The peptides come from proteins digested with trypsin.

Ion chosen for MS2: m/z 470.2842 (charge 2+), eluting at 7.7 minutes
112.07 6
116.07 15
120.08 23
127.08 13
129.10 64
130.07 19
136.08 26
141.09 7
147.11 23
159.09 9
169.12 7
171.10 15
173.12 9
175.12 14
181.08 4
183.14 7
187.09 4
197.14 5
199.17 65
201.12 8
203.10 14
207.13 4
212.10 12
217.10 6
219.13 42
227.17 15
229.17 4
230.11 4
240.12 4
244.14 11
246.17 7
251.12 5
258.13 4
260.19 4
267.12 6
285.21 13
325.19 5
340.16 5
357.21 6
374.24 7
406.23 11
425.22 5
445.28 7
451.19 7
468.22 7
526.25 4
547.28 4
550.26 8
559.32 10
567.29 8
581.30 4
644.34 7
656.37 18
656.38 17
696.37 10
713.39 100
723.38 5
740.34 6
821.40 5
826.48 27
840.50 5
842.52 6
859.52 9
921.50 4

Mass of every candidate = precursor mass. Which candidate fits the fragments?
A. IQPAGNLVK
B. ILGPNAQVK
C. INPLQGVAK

Option B: ILGPNAQVK.

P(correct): 99%
Assignments:
* 340.16 = int. GPNA
* 357.21 = y7++
* 374.24 = y3+
* 445.28 = y4+
* 559.32 = y5+
* 656.37 = y6+
* 696.37 = y7-NH3+
* 713.39 = y7+
* 826.48 = y8+